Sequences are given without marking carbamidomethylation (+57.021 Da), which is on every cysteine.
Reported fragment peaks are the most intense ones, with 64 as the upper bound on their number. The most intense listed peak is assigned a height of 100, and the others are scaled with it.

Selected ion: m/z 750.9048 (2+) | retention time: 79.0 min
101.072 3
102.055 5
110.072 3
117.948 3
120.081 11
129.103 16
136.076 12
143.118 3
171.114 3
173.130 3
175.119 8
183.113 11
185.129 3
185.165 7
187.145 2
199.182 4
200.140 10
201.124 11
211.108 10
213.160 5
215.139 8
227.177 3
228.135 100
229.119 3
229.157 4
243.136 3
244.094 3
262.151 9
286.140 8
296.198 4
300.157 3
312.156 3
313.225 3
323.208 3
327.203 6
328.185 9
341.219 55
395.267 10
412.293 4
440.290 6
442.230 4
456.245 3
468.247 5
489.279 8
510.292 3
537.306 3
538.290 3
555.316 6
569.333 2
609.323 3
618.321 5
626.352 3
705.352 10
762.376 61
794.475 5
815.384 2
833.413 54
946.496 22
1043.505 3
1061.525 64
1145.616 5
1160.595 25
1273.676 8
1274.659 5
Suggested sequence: LNLVDLAGSENISR
Assignment confidence: very high, 99%
Other contenders: none
PTMs: none; Calculated monoisotopic mass: 1499.7944 Da; Error: +0.5 ppm; Matched intensity: 80%; Cleavages seen: 11 of 13; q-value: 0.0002; Species: Marchantia polymorpha; Order taken from the database: L1-N2, N11-I12
Peak annotations:
101.072 3 ?
102.055 5 Imm-E
110.072 3 ?
117.948 3 ?
120.081 11 ?
129.103 16 ?
136.076 12 ?
143.118 3 ?
171.114 3 ?
173.130 3 int(IS-CO)
175.119 8 y1
183.113 11 int(IS-H2O)
185.129 3 int(LA)
185.165 7 int(LV-CO)
187.145 2 ?
199.182 4 ?
200.140 10 a2
201.124 11 int(IS)
211.108 10 b2-NH3
213.160 5 int(LV)
215.139 8 ?
227.177 3 ?
228.135 100 b2
229.119 3 int(DL)
229.157 4 ?
243.136 3 ?
244.094 3 int(EN)
262.151 9 y2
286.140 8 ?
296.198 4 ?
300.157 3 int(DLA)
312.156 3 ?
313.225 3 a3
323.208 3 b3-H2O
327.203 6 int(NLV)
328.185 9 int(LVD)
341.219 55 b3
395.267 10 ?
412.293 4 a4
440.290 6 b4
442.230 4 int(NLVD)
456.245 3 ?
468.247 5 ?
489.279 8 y4
510.292 3 ?
537.306 3 b5-H2O
538.290 3 b5-NH3
555.316 6 b5
569.333 2 ?
609.323 3 ?
618.321 5 y5
626.352 3 ?
705.352 10 y6
762.376 61 y7
794.475 5 ?
815.384 2 ?
833.413 54 y8
946.496 22 y9
1043.505 3 y10-H2O
1061.525 64 y10
1145.616 5 ?
1160.595 25 y11
1273.676 8 y12
1274.659 5 ?

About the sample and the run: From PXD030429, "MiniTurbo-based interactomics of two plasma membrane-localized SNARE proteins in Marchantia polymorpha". Species: Marchantia polymorpha. Streptavidin or Myc-Trap pulldown, on-bead trypsin digestion, stage-tip desalting; nanoLC C18 (EASY-nLC) coupled to Q Exactive (Plus), DDA Top10/Top15 HCD. Proteolysis was carried out with trypsin. Data were collected with HCD fragmentation on Q Exactive.